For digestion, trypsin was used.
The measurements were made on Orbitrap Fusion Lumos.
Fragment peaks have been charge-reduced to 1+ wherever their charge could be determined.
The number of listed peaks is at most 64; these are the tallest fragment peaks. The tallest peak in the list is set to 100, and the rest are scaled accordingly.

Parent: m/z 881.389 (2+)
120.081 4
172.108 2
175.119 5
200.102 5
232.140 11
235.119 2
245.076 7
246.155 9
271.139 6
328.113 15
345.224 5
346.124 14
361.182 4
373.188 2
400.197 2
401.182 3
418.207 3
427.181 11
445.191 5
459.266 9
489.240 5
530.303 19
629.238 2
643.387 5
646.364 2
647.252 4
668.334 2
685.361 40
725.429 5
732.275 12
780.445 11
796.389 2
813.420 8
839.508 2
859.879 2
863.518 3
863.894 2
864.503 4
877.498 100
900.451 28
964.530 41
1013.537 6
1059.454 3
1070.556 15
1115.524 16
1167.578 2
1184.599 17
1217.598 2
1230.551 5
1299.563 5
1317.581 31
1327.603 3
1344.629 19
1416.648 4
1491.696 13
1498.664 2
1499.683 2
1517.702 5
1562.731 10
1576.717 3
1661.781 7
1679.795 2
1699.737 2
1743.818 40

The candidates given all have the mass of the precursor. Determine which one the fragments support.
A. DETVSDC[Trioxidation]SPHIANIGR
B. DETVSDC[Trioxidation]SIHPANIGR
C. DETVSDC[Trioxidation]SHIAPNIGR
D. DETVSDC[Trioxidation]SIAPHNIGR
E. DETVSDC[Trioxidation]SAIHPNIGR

Selected: A, DETVSDC[Trioxidation]SPHIANIGR. Count of matched b and y ions: 18 for A, 16 for B, 15 for C, 15 for D and 15 for E.

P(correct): 90%
Identified fragments:
175.119	y1
232.140	y2
345.224	y3
459.266	y4
530.303	y5
643.387	y6
780.445	y7
877.498	y8
964.530	y9
1115.524	y10
1230.551	y11
1317.581	y12
1416.648	y13
1517.702	y14
245.076	b2
346.124	b3
445.191	b4
647.252	b6
1299.563	y12-18
1499.683	y14-18
328.113	b3-18
427.181	b4-18
629.238	b6-18
235.119	int. PH
646.364	int. PHIANI